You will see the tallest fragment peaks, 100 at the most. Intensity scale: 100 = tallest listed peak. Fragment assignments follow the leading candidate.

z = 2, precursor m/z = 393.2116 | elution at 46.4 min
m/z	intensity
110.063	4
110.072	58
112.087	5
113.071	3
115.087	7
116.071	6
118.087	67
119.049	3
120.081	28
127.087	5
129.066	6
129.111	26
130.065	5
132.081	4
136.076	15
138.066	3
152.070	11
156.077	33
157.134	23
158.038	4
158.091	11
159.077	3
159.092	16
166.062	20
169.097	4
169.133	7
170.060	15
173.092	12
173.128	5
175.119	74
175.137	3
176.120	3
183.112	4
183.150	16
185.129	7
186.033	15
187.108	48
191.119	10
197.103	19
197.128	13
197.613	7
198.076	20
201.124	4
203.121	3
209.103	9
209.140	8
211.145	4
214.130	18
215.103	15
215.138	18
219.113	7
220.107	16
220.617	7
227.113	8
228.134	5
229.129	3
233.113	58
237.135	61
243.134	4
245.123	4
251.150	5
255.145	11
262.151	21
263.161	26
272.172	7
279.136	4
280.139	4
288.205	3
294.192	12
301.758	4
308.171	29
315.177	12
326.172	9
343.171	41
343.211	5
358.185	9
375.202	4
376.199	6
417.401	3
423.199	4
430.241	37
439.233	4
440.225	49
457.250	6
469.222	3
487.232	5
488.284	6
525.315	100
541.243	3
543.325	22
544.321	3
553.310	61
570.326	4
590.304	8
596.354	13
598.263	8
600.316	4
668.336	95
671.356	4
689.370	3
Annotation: 525.315 -> a5 | 668.336 -> b6 | 118.087 -> y1 | 553.310 -> b5 | 233.113 -> y2 | 440.225 -> b4 | 343.171 -> b3 | 197.103 -> b2-NH3 | 214.130 -> b2 | 215.103 -> y2-H2O | 315.177 -> a3 | 326.172 -> PID internal | 220.617 -> b4 2+ | 112.087 -> imm(R-NH3) | 423.199 -> b4-NH3
Sequences that fit:
#1 GREPIDV, probability 95%
Molecular formula: C33H56N10O12
Precursor error: +0.9 ppm
Matched intensity: 36%
Bond coverage: 5 of 6
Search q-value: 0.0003
Species: Homo sapiens

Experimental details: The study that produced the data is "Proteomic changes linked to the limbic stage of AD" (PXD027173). Sample source (organism): Homo sapiens. Postmortem brain regions affected in the limbic stage of Alzheimer's disease (Braak III-IV) were compared with control brains by global proteomics, acetylation stoichiometry and phosphoproteomics. The regions are total hippocampus, CA1, entorhinal cortex and perirhinal cortex. Only 7 runs are deposited here, all from Alzheimer's disease tissue, mostly phosphoproteome runs. Recorded for this sample: material: brain tissue, entorhinal cortex; clinical group: Alzheimer's disease (Braak stage III-IV); extract: NAS-d3 chemical acetylation, unenriched peptides (global proteome and acetylome). Digestion was done with trypsin. Fragmentation: HCD; instrument: Q Exactive HF.